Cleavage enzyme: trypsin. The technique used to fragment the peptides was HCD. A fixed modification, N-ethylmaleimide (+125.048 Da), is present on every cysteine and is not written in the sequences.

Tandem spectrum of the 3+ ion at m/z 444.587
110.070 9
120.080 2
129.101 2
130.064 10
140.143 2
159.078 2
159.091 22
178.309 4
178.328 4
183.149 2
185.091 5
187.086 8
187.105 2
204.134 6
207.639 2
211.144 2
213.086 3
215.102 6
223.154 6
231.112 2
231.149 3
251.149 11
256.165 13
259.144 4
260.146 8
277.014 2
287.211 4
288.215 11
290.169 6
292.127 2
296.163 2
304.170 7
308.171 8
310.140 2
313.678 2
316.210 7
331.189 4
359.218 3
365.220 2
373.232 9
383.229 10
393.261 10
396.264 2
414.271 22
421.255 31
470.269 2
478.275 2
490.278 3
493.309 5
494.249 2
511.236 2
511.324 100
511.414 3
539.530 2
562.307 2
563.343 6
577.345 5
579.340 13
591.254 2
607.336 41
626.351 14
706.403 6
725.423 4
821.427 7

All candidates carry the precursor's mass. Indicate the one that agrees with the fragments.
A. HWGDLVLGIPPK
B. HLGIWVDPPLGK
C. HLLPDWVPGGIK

Select B (HLGIWVDPPLGK). Series b and y, matched ions: 3 for A, 15 for B and 2 for C.

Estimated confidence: 99%
Ion assignments: 511.324 y5+ | 607.336 b5+ | 421.255 b4+ | 414.271 y4+ | 159.091 imm(W) | 626.351 y6+ | 256.165 y5++ | 579.340 a5+ | 251.149 b2+ | 393.261 a4+ | 110.070 imm(H) | 308.171 b3+ | 821.427 b7+ | 304.170 b5++ | 204.134 y2+ | 215.102 internal VD | 706.403 b6+ | 223.154 a2+ | 185.091 internal DP-CO | 725.423 y7+ | 213.086 internal DP | 310.140 internal DPP | 211.144 internal PL | 313.678 y6++ | 187.105 y2-NH3+ | 365.220 internal PPLG | 129.101 y1-H2O+ | 207.639 y4++ | 183.149 internal PL-CO